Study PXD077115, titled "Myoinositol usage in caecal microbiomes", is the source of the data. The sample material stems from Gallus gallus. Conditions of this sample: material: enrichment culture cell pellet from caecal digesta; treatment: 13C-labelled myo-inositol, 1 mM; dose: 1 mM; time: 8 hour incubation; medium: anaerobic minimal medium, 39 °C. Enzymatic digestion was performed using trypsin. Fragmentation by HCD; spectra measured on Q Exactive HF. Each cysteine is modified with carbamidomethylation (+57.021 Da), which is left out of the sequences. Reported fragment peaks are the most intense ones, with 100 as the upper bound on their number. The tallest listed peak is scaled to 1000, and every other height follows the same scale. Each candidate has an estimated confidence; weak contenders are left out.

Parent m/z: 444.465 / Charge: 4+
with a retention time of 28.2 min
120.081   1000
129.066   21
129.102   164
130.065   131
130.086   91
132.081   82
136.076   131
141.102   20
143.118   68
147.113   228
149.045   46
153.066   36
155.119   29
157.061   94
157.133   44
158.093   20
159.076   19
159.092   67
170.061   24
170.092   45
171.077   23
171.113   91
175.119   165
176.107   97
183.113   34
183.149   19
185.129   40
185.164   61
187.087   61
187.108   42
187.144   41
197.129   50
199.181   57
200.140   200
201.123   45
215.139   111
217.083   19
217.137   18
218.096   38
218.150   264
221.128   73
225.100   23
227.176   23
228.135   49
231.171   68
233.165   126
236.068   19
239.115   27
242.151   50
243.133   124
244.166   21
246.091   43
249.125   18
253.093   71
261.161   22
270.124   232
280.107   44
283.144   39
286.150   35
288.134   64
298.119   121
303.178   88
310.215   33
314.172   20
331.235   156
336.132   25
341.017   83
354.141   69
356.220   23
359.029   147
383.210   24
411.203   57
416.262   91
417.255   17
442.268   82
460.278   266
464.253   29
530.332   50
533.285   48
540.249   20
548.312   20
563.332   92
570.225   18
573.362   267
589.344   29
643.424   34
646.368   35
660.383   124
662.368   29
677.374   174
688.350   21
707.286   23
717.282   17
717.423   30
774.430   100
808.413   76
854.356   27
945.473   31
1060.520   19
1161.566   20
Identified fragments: immonium F (120.08) | y(1)-NH3 (158.09) | y(1) (175.12) | a(2) (233.17) | b(2) (261.16) | y(2)-NH3 (286.15) | y(2) (303.18) | internal-TDH-H2O (336.13) | internal-TDH (354.14) | y(3) (416.26) | y(4) (563.33) | y(5) (677.37) | y(6) (808.41) | y(7) (945.47)
Proposed sequence: LFTDHTDHMNFLQR
Estimated probability: 99%
Competing matches: -
Monoisotopic mass: 1773.8257 Da
Intensity explained: 26%
Bond coverage: 8 of 13
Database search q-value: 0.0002
From protein: UDP-glucuronosyltransferase (UGT1A1, A0A8V0Y9M7)
Residues: 196-209
Precursor neutral mass: 1773.831 Da
Order not fixed by the main ion series: L1-F2, T3-D7